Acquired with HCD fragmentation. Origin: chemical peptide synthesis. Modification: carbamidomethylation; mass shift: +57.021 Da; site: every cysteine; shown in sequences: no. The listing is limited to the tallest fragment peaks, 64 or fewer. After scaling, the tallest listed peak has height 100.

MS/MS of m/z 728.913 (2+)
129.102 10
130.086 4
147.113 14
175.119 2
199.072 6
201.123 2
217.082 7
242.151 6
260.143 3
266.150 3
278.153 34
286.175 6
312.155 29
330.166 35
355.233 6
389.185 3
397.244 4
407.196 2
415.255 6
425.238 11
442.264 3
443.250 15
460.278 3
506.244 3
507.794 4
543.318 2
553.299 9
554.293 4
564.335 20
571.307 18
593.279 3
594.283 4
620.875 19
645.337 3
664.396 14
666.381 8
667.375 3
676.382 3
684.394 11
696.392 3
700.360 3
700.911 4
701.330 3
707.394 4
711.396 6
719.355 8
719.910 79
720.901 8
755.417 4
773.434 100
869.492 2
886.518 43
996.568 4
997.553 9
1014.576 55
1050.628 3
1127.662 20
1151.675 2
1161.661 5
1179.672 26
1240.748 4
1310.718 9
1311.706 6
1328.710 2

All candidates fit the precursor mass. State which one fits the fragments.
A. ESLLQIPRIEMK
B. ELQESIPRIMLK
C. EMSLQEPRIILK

Answer A: ESLLQIPRIEMK. Matched b and y ions: 21 for A, 4 for B and 3 for C.

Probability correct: 0.99
Matched peaks:
mz,ion
129.102,y1-H2O
130.086,y1-NH3
147.113,y1
199.072,b2-H2O
201.123,internal SL
217.082,b2
242.151,internal LQ
260.143,y2-H2O
278.153,y2
312.155,b3-H2O
330.166,b3
355.233,internal LLQ
389.185,y3-H2O
407.196,y3
415.255,a4
425.238,b4-H2O
442.264,internal SLLQ
443.250,b4
507.794,y8^2+
543.318,a5
553.299,b5-H2O
564.335,y9^2+
571.307,b5
620.875,y10^2+
664.396,y11^2+
666.381,b6-H2O
676.382,y5
684.394,b6
719.910,precursor-H2O^2+
755.417,y6-H2O
773.434,y6
869.492,y7-NH3
886.518,y7
996.568,y8-H2O
997.553,y8-NH3
1014.576,y8
1050.628,b9
1127.662,y9
1151.675,a10
1161.661,b10-H2O
1179.672,b10
1240.748,y10
1310.718,b11